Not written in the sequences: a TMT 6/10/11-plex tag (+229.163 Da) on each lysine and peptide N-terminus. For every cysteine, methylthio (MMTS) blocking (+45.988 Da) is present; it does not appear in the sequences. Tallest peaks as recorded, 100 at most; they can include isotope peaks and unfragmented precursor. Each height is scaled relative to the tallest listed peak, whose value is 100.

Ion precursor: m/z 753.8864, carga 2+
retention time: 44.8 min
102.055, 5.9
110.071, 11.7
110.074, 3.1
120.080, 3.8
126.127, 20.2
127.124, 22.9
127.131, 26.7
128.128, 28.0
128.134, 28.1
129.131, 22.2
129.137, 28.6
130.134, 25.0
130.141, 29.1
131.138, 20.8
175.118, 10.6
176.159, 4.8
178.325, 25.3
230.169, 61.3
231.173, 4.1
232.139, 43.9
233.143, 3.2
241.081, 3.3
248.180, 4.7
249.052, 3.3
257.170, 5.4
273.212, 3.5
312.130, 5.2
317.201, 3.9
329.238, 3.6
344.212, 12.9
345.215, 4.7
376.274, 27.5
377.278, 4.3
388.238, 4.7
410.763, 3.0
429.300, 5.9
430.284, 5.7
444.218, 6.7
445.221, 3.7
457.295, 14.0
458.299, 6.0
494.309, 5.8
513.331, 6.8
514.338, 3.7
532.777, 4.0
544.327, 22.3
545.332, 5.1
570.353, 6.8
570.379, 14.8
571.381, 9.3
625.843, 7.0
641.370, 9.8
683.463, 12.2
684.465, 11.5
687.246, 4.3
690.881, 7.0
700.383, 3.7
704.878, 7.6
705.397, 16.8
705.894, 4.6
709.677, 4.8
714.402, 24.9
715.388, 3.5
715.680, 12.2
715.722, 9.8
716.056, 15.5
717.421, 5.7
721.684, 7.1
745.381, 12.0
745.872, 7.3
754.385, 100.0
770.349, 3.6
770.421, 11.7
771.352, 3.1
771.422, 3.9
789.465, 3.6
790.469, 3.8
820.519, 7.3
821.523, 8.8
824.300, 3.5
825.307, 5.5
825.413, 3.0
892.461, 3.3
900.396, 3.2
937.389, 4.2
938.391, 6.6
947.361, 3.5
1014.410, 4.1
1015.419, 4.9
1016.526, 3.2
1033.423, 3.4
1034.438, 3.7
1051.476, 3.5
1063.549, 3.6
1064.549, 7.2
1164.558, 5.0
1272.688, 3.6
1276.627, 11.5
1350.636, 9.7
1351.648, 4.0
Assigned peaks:
- y1, 175.118
- y2, 232.139
- y4, 444.218
- y5, 687.246
- y6, 824.300
- y7, 937.389
- b1, 344.212
- b2, 457.295
- b3, 570.379
- b4, 683.463
- b5, 820.519
- b5++, 410.763
- b6, 1063.549
- a2, 429.300
- Imm-H, 110.071
- cleaved tag, 230.169
- reporter, 126.127
- reporter, 127.124
- reporter, 127.131
- reporter, 128.128
- reporter, 128.134
- reporter, 129.131
- reporter, 129.137
- reporter, 130.134
- reporter, 130.141
- reporter, 131.138
- cleaved tag M+1, 231.173
- y2 M+1, 233.143
- b1 M+1, 345.215
- y4 M+1, 445.221
- b2 M+1, 458.299
- b3 M+1, 571.381
Best hit: NLLLHY(ph)PDGR [very high, 99%]
Formula: C62[13C]4H105N17[15N]O20P | Backbone bonds with an ion: 8 of 9 | Protein's organism: Mus musculus | Precursor neutral mass: 1505.758 Da | Order taken from the database: P7-D8

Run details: The analysed material came from Mus musculus. Experimental condition: strain: C57BL/6J; material: quadriceps muscle; extract: TiO2 phosphopeptide enrichment (acetyl-lysine flow-through); sex: female; mixed groups: young, aged, aged + Corylin, pooled reference. Protease for the digest: trypsin. Instrument = Orbitrap Fusion Lumos.